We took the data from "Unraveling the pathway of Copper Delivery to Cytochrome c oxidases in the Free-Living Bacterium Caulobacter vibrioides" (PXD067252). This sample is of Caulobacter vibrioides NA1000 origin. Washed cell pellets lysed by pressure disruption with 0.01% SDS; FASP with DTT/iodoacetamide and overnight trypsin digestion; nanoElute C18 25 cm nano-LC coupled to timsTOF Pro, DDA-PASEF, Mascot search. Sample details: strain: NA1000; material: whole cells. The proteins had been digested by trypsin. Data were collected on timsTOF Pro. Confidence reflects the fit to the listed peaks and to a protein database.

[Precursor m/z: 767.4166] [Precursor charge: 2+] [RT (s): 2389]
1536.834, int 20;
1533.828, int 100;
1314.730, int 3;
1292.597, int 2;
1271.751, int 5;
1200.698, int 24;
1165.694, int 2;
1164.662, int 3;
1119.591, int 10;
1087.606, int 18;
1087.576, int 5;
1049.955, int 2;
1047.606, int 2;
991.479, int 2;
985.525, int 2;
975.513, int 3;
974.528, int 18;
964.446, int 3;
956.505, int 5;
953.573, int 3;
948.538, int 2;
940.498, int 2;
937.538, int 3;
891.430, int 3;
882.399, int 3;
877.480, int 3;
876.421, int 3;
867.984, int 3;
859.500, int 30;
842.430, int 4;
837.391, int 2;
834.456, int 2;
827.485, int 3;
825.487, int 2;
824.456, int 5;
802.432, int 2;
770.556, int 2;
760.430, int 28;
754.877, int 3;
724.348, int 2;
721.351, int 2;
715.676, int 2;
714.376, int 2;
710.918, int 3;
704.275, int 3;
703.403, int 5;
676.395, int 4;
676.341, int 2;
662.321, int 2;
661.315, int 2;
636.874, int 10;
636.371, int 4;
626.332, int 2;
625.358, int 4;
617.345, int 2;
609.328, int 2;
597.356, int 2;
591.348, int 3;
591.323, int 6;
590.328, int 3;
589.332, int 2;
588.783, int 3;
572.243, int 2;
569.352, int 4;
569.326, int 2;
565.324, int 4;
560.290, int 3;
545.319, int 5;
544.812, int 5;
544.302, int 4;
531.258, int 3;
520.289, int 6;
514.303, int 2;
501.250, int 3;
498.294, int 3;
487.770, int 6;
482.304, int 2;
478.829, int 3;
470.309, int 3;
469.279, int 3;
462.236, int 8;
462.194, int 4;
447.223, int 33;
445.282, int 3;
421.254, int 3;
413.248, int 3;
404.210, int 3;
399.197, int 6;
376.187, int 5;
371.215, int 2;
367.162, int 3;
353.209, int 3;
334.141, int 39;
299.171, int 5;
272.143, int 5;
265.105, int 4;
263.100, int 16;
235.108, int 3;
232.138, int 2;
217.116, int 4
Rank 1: DFAIIDVGLKTEGR
ID confidence: 99%
Other contenders: n/a
PTMs: none; Calculated monoisotopic mass: 1532.8199 Da; Precursor mass error: -0.8 ppm; Bonds covered: 10 of 13; Protein match: 30S ribosomal protein S1 (CCNA_03702, A0A0H3CCW5); Protein positions: 43-56; Observed mass: 1532.819 Da; Order not shown by the fragments: D1-F2, T11-E12, G13-R14
Peak assignments: 232.138 (y2), 235.108 (a2), 263.100 (b2), 334.141 (b3), 421.254 (y8-H2O²⁺), 445.282 (int. FAII), 447.223 (b4), 462.236 (y4), 487.770 (y9²⁺), 544.302 (y10²⁺), 590.328 (y5), 636.371 (y12²⁺), 703.403 (y6), 760.430 (y7), 859.500 (y8), 956.505 (y9-H2O), 974.528 (y9), 1087.606 (y10), 1200.698 (y11), 1271.751 (y12), 1533.828 (precursor)